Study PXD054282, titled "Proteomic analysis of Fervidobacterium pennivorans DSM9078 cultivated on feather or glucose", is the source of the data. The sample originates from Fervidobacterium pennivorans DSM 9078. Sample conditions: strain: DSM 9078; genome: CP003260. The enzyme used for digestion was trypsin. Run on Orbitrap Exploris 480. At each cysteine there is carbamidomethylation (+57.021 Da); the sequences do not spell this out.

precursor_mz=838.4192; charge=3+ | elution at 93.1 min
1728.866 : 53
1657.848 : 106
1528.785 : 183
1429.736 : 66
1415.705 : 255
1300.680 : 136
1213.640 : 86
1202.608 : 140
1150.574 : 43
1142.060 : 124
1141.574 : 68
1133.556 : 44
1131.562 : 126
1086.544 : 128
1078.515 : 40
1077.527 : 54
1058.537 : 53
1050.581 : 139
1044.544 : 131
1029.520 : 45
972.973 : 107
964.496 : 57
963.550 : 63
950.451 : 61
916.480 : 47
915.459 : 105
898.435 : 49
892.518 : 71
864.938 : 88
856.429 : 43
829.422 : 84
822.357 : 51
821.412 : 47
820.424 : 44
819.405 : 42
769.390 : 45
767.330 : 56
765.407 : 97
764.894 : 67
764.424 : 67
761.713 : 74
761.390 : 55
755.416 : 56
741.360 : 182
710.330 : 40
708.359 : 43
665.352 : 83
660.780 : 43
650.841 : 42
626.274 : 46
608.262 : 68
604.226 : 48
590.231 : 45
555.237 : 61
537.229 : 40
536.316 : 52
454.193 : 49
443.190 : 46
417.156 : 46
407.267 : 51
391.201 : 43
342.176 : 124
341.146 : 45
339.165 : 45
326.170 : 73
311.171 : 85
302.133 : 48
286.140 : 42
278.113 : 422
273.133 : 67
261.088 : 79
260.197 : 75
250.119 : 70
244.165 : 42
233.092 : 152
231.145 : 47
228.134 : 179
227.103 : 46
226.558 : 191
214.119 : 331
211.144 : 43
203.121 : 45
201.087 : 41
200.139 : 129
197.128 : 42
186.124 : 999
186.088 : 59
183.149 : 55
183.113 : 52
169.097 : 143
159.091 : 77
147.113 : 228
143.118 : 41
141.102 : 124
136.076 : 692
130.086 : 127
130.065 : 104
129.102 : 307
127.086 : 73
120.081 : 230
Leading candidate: NVQGGLDTAEIDSYSAKVEEFLK
How sure: 0.99
Modified residues: none
Chemical formula: C110H173N27O40
Calculated monoisotopic mass: 2512.2333 Da
Precursor mass error: +1.0 ppm
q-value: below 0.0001
Observed mass: 2512.236 Da
Specificity: one end was not made by the enzyme
Order taken from the database: N1-V2
Peak identities: immonium F at 120.081, y1-H2O at 129.102, y1-NH3 at 130.086, immonium Y at 136.076, y1 at 147.113, int QG at 186.088, a2 at 186.124, int AK at 200.139, int AE at 201.087, b2 at 214.119, int VQ at 228.134, y2 at 260.197, int GLD at 286.140, int TAE at 302.133, b3 at 342.176, y3 at 407.267, y4 at 536.316, y11++ at 650.841, y5 at 665.352, y12++ at 708.359, y6 at 764.424, y13++ at 764.894, y14-H2O++ at 820.424, y14++ at 829.422, b9 at 856.429, y15++ at 864.938, y7 at 892.518, y16++ at 915.459, y8 at 963.550, y17++ at 972.973, y18++ at 1029.520, y9 at 1050.581, y20-H2O++ at 1077.527, y20++ at 1086.544, y21-H2O++ at 1141.574, y21-NH3++ at 1142.060, y21++ at 1150.574, y10 at 1213.640, y11 at 1300.680, y12 at 1415.705, y13 at 1528.785, y14 at 1657.848, y15 at 1728.866